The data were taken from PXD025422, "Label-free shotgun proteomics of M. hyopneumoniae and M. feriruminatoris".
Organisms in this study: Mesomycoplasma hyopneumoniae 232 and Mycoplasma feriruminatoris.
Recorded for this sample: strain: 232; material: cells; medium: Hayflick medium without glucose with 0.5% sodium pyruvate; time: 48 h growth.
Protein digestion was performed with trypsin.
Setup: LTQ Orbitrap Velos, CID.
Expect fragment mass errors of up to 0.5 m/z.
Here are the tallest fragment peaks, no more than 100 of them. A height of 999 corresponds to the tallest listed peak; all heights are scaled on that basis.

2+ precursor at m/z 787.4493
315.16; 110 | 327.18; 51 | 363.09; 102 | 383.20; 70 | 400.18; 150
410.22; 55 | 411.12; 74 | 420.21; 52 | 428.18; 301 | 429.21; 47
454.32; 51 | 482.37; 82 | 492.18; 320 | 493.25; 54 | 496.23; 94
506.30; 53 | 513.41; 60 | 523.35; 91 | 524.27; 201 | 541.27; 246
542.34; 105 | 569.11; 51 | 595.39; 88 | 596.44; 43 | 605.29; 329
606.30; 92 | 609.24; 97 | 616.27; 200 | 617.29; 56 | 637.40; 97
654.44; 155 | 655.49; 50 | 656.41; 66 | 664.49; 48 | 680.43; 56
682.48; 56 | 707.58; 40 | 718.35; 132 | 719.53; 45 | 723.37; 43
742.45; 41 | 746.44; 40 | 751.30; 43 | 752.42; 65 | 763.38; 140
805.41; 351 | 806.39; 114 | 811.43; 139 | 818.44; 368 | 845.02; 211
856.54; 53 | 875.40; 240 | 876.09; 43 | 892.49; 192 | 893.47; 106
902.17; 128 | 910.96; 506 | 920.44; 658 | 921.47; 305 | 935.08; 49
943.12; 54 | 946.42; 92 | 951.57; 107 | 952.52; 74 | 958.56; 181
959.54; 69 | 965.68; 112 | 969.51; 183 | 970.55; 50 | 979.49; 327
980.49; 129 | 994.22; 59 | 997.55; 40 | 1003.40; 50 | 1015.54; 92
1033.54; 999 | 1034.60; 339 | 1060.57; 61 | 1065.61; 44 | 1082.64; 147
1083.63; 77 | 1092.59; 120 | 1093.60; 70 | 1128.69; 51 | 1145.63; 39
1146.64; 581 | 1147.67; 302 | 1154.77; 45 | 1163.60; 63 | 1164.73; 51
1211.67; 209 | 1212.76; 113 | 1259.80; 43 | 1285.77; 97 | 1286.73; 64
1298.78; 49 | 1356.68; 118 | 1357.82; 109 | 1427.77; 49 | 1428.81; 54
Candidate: ISNIILDSLIESTR
Match probability: 90%
Competing matches: none close
Modifications: none
Chemical formula: C68H120N18O24
Explained intensity: 59%
Backbone bonds with an ion: 10 of 13
Taxon: Mesomycoplasma hyopneumoniae
Measured neutral mass: 1572.884 Da
Stretches of unproven order: I1-N3, T13-R14
Peak assignments: {"315.16": "b3", "363.09": "y3", "400.18": "a4", "410.22": "b4-H2O", "411.12": "b4-NH3", "428.18": "b4", "429.21": "b4 isotope", "492.18": "y4", "493.25": "y4 isotope", "513.41": "a5", "523.35": "b5-H2O", "524.27": "b5-NH3", "541.27": "b5", "542.34": "b5 isotope", "605.29": "y5", "606.30": "y5 isotope", "637.40": "b6-NH3", "654.44": "b6", "655.49": "b6 isotope", "718.35": "y6", "719.53": "y6 isotope", "752.42": "b7-NH3", "805.41": "y7", "806.39": "y7 isotope", "856.54": "b8", "920.44": "y8", "921.47": "y8 isotope", "951.57": "b9-H2O", "969.51": "b9", "970.55": "b9 isotope", "1015.54": "y9-H2O", "1033.54": "y9", "1034.60": "y9 isotope", "1065.61": "b10-NH3", "1082.64": "b10", "1083.63": "b10 isotope", "1128.69": "y10-H2O", "1146.64": "y10", "1147.67": "y10 isotope", "1211.67": "b11", "1212.76": "b11 isotope", "1259.80": "y11", "1298.78": "b12", "1356.68": "y12-NH3", "1357.82": "y12-NH3 isotope"}